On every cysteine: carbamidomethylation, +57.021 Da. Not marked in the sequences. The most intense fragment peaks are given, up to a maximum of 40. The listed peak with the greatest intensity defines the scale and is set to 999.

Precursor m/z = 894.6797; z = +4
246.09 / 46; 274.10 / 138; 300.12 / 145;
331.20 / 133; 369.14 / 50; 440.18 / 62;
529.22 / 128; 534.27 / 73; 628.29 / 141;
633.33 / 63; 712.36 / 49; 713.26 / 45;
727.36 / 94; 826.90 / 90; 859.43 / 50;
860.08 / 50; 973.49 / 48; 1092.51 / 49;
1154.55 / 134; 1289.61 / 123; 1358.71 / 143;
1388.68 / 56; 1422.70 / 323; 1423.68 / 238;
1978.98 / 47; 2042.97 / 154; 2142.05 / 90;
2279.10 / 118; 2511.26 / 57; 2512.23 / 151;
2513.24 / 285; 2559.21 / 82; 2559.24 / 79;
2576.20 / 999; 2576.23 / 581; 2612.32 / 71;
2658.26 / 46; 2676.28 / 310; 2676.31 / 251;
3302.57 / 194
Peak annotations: 2576.23 is y22 | 1422.70 is y12 | 2513.24 is y22-CH4SO M+1 | 3302.57 is y30 | 2042.97 is y17 | 2512.23 is y22-CH4SO | 300.12 is internal SPD | 1358.71 is y12-CH4SO | 274.10 is b3 | 331.20 is y3 | 529.22 is internal PDSSAA | 2279.10 is y19 | 2142.05 is y18 | 2559.21 is y22-NH3 | 534.27 is internal PEAHV | 633.33 is internal PEAHVV | 859.43 is y22+++ | 1978.98 is y17-CH4SO | 2658.26 is y23-NH3 | 713.26 is b8-H2O
Plausible peptides:
- (+42.01)-SGSPDSSAAVVPEAHVVETYQPPKEM(+15.99)LENHPSK [0.60]
Measured neutral mass: 3574.690 Da

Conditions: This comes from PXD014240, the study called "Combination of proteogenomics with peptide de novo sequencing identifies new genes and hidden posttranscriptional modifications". Taxon: Sordaria macrospora. Conditions of this sample: strain: R19027 (wild type); genotype: wild type; genome: PRJNA391581; material: mycelium; time: 7 days; medium: BMM liquid medium; method: trypsin digestion, pH 8. Enzyme used for proteolysis: trypsin.